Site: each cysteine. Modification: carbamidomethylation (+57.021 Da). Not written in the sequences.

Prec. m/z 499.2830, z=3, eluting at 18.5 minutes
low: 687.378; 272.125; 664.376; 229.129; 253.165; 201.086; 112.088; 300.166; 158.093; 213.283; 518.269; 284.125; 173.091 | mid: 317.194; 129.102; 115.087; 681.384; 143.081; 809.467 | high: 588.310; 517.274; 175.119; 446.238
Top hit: KLRPGEQVAAEAAR
Probability: 0.90
Modified residues: none
Elemental formula: C63H110N22O20
Bonds covered: 6 of 13
Explained peaks: 588.310: y6; 517.274: y5; 175.119: y1; 446.238: y4; 317.194: y3; 115.087: int(AA-CO); 143.081: int(AA); 809.467: b7; 687.378: y7; 272.125: int(AAE); 664.376: b6-NH3; 229.129: y2-NH3; 201.086: int(AE); 112.088: R-NH3 immonium; 300.166: y3-NH3; 158.093: y1-NH3; 284.125: int(PGE); 173.091: int(AE-CO)

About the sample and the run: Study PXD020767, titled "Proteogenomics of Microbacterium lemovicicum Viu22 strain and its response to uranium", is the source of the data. Sample species: Microbacterium sp. LEw-1055. Sample conditions: strain: Viu22. Enzyme used for proteolysis: trypsin. Run on Q Exactive HF.